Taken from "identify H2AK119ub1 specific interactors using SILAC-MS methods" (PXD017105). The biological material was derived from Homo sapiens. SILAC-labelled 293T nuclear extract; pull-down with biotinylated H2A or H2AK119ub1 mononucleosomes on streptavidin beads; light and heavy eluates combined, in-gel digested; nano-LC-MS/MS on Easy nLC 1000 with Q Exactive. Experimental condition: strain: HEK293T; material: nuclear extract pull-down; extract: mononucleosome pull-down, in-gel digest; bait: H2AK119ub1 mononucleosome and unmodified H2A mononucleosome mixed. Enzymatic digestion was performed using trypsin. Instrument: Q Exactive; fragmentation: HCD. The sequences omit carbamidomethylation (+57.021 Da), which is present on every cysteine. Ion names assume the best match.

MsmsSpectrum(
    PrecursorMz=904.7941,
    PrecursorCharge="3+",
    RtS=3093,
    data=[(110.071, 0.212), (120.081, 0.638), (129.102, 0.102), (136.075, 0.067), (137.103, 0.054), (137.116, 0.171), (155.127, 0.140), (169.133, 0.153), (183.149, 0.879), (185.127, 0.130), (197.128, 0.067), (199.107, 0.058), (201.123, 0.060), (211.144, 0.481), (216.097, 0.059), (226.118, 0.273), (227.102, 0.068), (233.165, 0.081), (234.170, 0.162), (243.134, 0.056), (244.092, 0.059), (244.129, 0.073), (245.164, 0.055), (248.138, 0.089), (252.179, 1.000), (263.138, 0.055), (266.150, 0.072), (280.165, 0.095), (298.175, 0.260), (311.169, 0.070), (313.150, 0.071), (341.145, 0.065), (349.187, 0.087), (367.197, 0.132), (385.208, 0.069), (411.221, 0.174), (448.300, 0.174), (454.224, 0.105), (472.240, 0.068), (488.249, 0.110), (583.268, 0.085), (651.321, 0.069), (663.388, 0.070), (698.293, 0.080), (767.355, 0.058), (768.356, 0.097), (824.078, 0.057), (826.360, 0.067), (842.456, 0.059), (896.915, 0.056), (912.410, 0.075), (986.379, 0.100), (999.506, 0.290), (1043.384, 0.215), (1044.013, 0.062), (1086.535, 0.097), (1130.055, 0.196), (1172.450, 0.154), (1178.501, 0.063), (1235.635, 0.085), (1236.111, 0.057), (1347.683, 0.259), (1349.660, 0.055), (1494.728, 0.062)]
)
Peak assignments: 155.13 [y1 +K[Label:13C(6)15N(2)]], 252.18 [y2 +P], 448.30 [y4 +PV], 663.39 [y6 +TN], 1347.68 [y12], 999.51 [y18²⁺], 1086.54 [y20²⁺ +SS], 1130.06 [y21²⁺ +S], 244.13 [b3 +GSV], 137.12 [y1-H2O], 234.17 [y2-H2O], 226.12 [b3-H2O], 266.15 [PPA internal], 280.17 [PLS-H2O internal], 298.18 [PLS internal], 311.17 [NPV internal], 313.15 [TNP internal], 367.20 [PPAT internal], 385.21 [PLSS internal], 472.24 [PLSSS internal], 651.32 [PPATHF internal], 110.07 [immonium H], 120.08 [immonium F]
Leading candidate: GSVPLSSSPPATHFPDETEITNPVPK[Label:13C(6)15N(2)]
Conf.: fairly confident
Precursor mass error: +2.6 ppm; Intensity explained: 50%; Bond coverage: 9 of 25; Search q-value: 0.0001; Species: Homo sapiens; Residues the ladder does not order: G1-V3, P4-L5, P9-F14, P15-I20, T21-N22, P23-V24